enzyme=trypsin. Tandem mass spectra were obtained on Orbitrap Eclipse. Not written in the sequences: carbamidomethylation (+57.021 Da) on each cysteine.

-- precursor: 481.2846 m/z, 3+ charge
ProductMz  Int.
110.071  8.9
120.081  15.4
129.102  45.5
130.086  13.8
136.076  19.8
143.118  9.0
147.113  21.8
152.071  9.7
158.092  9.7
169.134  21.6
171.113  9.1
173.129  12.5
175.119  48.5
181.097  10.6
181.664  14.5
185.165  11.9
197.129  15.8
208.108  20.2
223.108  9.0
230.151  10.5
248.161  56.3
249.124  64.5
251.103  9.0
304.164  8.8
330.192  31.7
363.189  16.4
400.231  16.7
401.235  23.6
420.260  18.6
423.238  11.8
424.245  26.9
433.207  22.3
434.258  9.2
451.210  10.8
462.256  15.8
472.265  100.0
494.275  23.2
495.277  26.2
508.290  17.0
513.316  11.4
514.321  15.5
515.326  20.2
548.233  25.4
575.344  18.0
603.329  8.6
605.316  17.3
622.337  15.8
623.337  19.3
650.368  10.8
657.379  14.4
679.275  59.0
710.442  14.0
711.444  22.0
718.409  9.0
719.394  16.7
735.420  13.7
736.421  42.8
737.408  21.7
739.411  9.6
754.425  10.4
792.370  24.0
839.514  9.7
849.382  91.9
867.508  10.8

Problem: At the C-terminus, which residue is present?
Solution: K (lysine).

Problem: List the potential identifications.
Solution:
#1 KLRPGDSLLVDTK (prob. 99%)

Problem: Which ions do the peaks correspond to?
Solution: 147.113 [y1], 248.161 [y2], 363.189 [y3], 462.256 [y4], 575.344 [y5], 657.379 [y12(2+)], 754.425 [b7], 867.508 [b8], 434.258 [b8(2+)], 129.102 [y1-H2O], 130.086 [y1-NH3], 230.151 [y2-H2O], 650.368 [b6-NH3], 736.421 [b7-H2O], 737.408 [b7-NH3], 839.514 [a8]
Probable second peptide in the scan: IGIMDEER (2+), giving 171.113 [b2], 175.119 [y1], 304.164 [y2], 433.207 [y3], 548.233 [y4], 679.275 [y5], 849.382 [y7]